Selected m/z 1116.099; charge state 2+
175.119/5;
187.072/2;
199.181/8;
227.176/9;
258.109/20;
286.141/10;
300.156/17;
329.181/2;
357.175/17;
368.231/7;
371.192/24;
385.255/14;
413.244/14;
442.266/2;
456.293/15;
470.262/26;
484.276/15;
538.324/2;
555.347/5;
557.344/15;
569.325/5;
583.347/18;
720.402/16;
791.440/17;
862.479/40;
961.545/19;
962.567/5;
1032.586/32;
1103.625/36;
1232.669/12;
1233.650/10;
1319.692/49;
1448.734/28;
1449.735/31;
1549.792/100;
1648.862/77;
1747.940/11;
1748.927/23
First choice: LLADAVVTESEAAVAAYTAPLR
Estimated confidence: 0.99
Mods: none | Molecular formula: C99H163N25O33 | Calculated mass: 2230.1845 Da | Explained intensity: 90% | Bond coverage: 18 of 21 | Taxon: Leishmania mexicana | Measured neutral mass: 2230.183 Da | Order not shown by the fragments: A3-D4, P20-L21
Peak annotations: {"175.119": "y1", "385.255": "y3", "456.293": "y4", "557.344": "y5", "720.402": "y6", "791.440": "y7", "862.479": "y8", "961.545": "y9", "1032.586": "y10", "1103.625": "y11", "1232.669": "y12", "1319.692": "y13", "1448.734": "y14", "1549.792": "y15", "1648.862": "y16", "1747.940": "y17", "227.176": "b2", "413.244": "b4", "484.276": "b5", "583.347": "b6", "368.231": "y3-17", "199.181": "a2", "555.347": "a6", "187.072": "int AD", "258.109": "int ADA", "286.141": "int DAV", "300.156": "int LAD", "357.175": "int ADAV", "371.192": "int LADA", "1449.735": "y14 iso1"}

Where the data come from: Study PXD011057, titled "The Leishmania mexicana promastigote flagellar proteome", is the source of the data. The biological material was derived from Leishmania mexicana MHOM/GT/2001/U1103. Recorded for this sample: run type: fraction series; time: promastigote stage; material: deflagellated cell bodies; extract: detergent-soluble (1% octylglucoside supernatant); fraction: gel slice 3. Digestion enzyme: trypsin. The mass spectrometer used for acquisition was Q Exactive.